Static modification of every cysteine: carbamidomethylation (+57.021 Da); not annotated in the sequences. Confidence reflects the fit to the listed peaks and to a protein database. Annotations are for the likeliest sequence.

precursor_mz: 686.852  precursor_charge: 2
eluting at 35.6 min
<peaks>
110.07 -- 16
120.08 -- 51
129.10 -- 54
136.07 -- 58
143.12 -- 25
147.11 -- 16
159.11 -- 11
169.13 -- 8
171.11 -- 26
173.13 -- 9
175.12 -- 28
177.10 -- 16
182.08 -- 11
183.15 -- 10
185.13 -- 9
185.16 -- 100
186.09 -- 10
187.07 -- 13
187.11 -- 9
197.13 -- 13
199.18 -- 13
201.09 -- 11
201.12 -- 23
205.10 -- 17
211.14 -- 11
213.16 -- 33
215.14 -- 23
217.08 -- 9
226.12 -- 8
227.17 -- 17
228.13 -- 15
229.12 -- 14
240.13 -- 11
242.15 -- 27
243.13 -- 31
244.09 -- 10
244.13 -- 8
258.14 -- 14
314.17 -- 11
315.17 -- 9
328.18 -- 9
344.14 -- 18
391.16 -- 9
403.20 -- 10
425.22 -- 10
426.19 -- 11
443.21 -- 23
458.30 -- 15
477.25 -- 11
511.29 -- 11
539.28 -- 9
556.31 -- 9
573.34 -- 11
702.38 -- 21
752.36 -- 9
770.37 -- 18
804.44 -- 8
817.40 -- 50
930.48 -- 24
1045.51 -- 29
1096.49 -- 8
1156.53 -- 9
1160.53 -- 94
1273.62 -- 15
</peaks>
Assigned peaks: {"185.16": "a2", "1160.53": "y10", "817.40": "y7", "213.16": "b2", "1045.51": "y9", "175.12": "y1", "930.48": "y8", "443.21": "b4", "702.38": "y6", "344.14": "int. LDD", "458.30": "y4", "1273.62": "y11", "556.31": "y5-NH3", "328.18": "b3"}
Peptide candidates:
- VLDDLDEDALVR | very strong, 99%
Chemical formula: C58H97N15O23
Calculated monoisotopic mass: 1371.6882 Da
Intensity explained: 37%
Backbone bonds with an ion: 8 of 11
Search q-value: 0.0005
Order not fixed by the main ion series: E7-D8, A9-V11

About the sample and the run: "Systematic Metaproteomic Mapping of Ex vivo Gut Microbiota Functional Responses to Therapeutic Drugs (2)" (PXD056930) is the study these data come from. Recorded for this sample: organism: human gut metagenome; material: feces (ex vivo cultured gut microbiota). Peptides were produced with trypsin as the protease. Instrument = Orbitrap Exploris 480; fragmentation = HCD.